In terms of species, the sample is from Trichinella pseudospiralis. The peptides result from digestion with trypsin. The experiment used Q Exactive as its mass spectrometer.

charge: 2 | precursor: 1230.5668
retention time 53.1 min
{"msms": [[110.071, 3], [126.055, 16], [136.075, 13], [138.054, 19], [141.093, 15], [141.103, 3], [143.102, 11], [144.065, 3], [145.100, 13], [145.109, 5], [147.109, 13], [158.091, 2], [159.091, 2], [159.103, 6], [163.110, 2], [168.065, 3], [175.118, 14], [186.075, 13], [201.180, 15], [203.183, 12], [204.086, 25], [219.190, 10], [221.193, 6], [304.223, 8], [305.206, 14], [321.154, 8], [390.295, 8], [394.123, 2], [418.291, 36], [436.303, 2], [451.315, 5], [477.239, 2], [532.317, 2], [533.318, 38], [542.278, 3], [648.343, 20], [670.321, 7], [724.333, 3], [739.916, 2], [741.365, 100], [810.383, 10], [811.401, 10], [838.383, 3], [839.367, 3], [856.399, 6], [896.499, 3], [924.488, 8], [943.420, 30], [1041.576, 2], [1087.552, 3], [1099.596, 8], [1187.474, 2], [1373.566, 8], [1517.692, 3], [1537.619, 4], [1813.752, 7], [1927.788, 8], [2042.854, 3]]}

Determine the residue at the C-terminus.
R (arginine).

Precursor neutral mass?
Computed: 2459.119 Da. Method: (m/z − 1.00728) × 2.

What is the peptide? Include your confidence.
[iTRAQ8plex]-LN[Deamidated]DYLYWEDSN[Deamidated]AGAGFYR, probability 0.99

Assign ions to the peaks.
175.118 (y1), 542.278 (y4), 670.321 (y6), 741.365 (y7), 856.399 (y8), 943.420 (y9), 1187.474 (y11), 1373.566 (y12), 1927.788 (y16), 2042.854 (y17), 418.291 (b1), 533.318 (b2), 648.343 (b3), 811.401 (b4), 924.488 (b5), 1087.552 (b6), 1517.692 (b9), 158.091 (y1-NH3), 321.154 (y2-NH3), 724.333 (y7-NH3), 839.367 (y8-NH3), 390.295 (a1), 896.499 (a5), 394.123 (int(N[Deamidated]DY)), 136.075 (imm Y), 159.091 (imm W)